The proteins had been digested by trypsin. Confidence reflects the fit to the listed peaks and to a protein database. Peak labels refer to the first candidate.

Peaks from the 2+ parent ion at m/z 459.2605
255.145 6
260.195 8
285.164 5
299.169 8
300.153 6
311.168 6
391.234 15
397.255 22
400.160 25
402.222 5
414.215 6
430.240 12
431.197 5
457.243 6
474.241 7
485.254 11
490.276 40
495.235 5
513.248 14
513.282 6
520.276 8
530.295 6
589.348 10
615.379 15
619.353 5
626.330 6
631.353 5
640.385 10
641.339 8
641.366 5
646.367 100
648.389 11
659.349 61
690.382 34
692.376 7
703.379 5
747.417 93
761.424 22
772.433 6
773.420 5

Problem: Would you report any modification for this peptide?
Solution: Yes. Modification(s): carbamidomethylation on the N-terminus.

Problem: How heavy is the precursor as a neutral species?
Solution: From (m/z − 1.00728) × 2 we get 916.506 Da.

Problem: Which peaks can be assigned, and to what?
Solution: y6 (690.382) | y7 (761.424) | y3 (391.234) | b3 (299.169) | y4 (520.276) | y2 (260.195) | y5 (619.353)

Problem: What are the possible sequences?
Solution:
1. (cam)-VAAVEMLK (0.90)